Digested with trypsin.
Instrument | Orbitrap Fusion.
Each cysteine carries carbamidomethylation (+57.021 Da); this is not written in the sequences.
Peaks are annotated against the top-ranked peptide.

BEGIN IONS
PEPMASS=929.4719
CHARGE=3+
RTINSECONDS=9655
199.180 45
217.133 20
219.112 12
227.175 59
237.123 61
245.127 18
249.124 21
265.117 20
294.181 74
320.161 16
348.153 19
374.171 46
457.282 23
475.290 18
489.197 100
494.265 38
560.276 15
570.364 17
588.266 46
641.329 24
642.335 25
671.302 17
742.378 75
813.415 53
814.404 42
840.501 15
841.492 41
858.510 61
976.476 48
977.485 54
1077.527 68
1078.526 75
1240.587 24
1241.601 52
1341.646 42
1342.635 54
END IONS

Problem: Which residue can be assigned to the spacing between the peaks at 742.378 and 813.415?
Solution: The distance between the peaks is 71.037, which fits the residue mass of alanine (A), 71.037.

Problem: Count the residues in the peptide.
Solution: Its length is 24 residues.

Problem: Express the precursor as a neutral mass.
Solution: Multiplying (m/z − 1.00728) by 3 gives a neutral mass of 2785.394 Da.

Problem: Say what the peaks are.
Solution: 199.18 a2, 217.13 int(PF-CO), 219.11 int(FA), 227.18 b2, 237.12 int(TY-CO), 245.13 int(PF), 249.12 int(FT), 265.12 int(TY), 294.18 y2, 320.16 int(ATF), 348.15 int(FAE), 374.17 int(PFE), 457.28 b4-H2O, 475.29 b4, 489.20 int(PFED), 494.27 y4, 570.36 b5-H2O, 588.27 int(PFEDV), 641.33 y5, 742.38 y6, 813.42 y7, 840.50 b8-H2O, 841.49 b8-NH3, 858.51 b8, 976.48 y8, 977.49 y8 M+1, 1077.53 y9, 1078.53 y9 M+1, 1240.59 y10, 1341.65 y11

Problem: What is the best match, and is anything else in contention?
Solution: LLFTIGNVPFEDVTYTYATFAEFK
Probability: 99%
Competing matches: nothing close

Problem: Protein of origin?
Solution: Uncharacterized protein (CHLRE_16g682725v5, A8JBB4), residues 19 to 42.

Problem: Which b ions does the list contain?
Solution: b2, b4 and b8.